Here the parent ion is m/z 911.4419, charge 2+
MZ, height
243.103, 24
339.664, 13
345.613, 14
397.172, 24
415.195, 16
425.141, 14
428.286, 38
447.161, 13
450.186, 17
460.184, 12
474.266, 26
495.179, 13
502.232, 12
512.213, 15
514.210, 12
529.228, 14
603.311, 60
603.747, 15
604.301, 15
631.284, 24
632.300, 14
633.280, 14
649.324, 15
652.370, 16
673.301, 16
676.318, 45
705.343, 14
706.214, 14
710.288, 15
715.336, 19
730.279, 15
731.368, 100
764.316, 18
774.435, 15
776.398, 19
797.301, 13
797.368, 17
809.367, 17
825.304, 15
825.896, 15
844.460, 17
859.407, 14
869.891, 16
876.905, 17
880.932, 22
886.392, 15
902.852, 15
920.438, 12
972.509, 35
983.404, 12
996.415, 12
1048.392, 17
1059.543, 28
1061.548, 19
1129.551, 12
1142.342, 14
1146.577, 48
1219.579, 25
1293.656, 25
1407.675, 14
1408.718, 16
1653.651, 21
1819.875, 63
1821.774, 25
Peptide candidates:
#1 TANQNFSSQLQEAEVR | 0.99
Modifications: none; Formula: C75H120N24O29; Monoisotopic mass: 1820.8653 Da; Matched intensity: 36%; Bond coverage: 9 of 15; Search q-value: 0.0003; Source protein: Myotonin-protein kinase (Dmpk, P54265); Residues: 496-511; Organism: Mus musculus; Residues the ladder does not order: T1-Q4, A13-R16
Peak annotations: 474.266 [y4] | 603.311 [y5] | 731.368 [y6] | 844.460 [y7] | 972.509 [y8] | 1059.543 [y9] | 1146.577 [y10] | 1293.656 [y11] | 1407.675 [y12] | 415.195 [b4] | 529.228 [b5] | 676.318 [b6] | 1219.579 [b11] | 1129.551 [y10-NH3] | 512.213 [b5-NH3]

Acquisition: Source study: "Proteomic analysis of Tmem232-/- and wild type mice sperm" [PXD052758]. Derived from Mus musculus. The protein sample was treated with trypsin for digestion. Analysis was carried out on timsTOF Pro. Where isotope peaks gave a fragment's charge, it was converted to its singly charged m/z.